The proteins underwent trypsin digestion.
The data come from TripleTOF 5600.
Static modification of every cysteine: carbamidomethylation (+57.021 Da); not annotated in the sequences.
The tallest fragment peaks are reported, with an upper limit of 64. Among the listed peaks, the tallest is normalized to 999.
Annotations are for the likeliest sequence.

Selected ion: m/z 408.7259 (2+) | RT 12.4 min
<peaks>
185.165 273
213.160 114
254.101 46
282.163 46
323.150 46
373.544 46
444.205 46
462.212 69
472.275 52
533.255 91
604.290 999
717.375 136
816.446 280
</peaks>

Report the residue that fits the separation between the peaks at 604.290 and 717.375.
The gap is 113.085, which matches leucine or isoleucine (L/I), residue mass 113.084.

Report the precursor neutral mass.
Mass (neutral) 815.437 Da, computed as (m/z − 1.00728) × 2.

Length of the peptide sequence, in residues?
The peptide is 8 residues long.

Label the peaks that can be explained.
a(2) at 185.165 | b(2) at 213.160 | y(4)-H2O at 444.205 | y(4) at 462.212 | y(5) at 533.255 | y(6) at 604.290 | y(7) at 717.375 | parent at 816.446

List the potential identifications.
VIAAEGEK [99%]